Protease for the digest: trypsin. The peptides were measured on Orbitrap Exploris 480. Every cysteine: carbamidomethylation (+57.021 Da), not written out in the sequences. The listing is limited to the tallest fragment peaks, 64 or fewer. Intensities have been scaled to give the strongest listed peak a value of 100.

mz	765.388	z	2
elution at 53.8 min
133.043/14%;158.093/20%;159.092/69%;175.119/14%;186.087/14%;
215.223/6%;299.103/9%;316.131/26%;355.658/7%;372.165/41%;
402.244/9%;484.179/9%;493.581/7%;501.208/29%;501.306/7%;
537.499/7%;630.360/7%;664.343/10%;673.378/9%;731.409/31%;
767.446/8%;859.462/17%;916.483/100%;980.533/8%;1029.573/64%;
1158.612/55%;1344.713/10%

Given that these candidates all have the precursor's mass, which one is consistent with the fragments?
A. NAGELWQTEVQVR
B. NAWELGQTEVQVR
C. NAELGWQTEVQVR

Option: B; peptide: NAWELGQTEVQVR. Series b and y, matched ions: 9 for A, 13 for B and 8 for C.

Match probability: 99%
What each peak is:
  158.093 a2
  159.092 imm. W
  175.119 y1
  186.087 b2
  316.131 int. WE
  372.165 b3
  402.244 y3
  484.179 b4-NH3
  501.208 b4
  501.306 y4
  630.360 y5
  664.343 y11-NH3++
  731.409 y6
  859.462 y7
  916.483 y8
  1029.573 y9
  1158.612 y10
  1344.713 y11